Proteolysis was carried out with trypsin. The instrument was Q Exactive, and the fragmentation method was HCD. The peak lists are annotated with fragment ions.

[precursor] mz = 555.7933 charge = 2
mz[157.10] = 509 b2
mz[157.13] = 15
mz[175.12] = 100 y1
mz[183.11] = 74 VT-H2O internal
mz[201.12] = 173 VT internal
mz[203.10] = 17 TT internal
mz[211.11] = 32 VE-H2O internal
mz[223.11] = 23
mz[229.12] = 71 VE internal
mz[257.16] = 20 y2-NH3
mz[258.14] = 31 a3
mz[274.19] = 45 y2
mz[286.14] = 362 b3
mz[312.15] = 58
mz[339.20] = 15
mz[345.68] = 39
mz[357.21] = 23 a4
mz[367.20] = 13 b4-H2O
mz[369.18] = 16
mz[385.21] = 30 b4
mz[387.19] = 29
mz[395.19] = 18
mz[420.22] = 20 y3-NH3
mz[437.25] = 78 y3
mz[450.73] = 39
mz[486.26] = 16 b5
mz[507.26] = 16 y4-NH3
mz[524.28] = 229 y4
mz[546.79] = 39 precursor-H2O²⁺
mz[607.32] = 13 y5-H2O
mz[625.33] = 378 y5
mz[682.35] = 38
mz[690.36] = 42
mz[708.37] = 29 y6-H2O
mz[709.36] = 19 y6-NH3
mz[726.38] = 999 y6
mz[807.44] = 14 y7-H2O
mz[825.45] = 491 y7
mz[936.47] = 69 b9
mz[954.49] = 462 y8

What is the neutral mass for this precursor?
From (m/z − 1.00728) × 2 we get 1109.572 Da.

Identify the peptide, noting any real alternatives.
{"GVEVTTSYVR": "confident"}

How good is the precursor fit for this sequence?
With a calculated m/z of 555.7931, the error comes to +0.3 ppm.

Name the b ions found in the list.
b2, b3, b4, b5 and b9.

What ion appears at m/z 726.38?
m/z 726.38 = y6; the last 6 residues (TTSYVR), charge 1+.